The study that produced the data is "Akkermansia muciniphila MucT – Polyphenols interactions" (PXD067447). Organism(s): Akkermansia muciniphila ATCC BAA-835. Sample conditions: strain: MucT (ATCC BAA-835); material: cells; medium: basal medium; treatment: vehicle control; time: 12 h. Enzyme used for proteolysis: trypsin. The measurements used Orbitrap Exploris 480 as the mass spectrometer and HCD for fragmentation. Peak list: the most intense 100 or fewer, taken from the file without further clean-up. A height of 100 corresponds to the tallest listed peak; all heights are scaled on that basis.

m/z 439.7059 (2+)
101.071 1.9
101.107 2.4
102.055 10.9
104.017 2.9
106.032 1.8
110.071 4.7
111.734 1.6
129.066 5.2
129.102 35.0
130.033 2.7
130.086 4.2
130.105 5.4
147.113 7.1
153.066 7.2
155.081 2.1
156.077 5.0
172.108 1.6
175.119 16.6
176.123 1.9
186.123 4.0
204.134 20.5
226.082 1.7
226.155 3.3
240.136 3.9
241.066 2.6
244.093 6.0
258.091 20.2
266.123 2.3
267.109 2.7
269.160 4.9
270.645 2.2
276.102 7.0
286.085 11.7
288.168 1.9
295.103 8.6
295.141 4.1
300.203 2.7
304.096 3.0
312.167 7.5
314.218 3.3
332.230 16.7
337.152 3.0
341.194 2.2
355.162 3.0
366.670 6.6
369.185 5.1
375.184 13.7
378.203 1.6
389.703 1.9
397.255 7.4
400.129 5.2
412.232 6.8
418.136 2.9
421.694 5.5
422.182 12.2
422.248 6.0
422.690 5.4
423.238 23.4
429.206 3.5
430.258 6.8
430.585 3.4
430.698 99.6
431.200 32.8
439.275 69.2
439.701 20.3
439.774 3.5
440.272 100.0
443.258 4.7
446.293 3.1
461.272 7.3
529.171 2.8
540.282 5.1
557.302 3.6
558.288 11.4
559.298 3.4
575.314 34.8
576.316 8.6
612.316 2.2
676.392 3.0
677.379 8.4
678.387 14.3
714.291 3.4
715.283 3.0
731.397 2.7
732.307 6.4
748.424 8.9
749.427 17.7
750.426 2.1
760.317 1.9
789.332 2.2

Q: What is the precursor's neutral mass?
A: 877.397 Da, the result of (m/z minus 1.00728) times 2.

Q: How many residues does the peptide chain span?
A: It has 7 residues.

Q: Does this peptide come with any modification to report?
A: Reportable modification: yes; propionamide on C2.

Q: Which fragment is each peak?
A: 101.107 -> imm(K) | 102.055 -> a1 | 129.102 -> y1-H2O | 130.086 -> y1-NH3 | 130.105 -> y1-H2O 13C | 147.113 -> y1 | 186.123 -> y2-H2O | 204.134 -> y2 | 226.082 -> internal NE-H2O | 244.093 -> internal NE | 276.102 -> a2 | 286.085 -> b2-H2O | 304.096 -> b2 | 314.218 -> y3-H2O | 332.230 -> y3 | 366.670 -> y6-NH3 2+ | 375.184 -> y6 2+ | 400.129 -> b3-H2O | 418.136 -> b3 | 429.206 -> internal NEKG | 430.698 -> prec-H2O 2+ | 431.200 -> prec-H2O 2+ 13C | 443.258 -> y4-H2O | 461.272 -> y4 | 529.171 -> b4-H2O | 557.302 -> y5-H2O | 558.288 -> y5-NH3 | 575.314 -> y5 | 576.316 -> y5 13C | 714.291 -> b6-H2O

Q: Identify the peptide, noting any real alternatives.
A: EC(pam)NEKGK
Probability: 0.90

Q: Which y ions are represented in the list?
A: y1, y2, y3, y4, y5 and y6.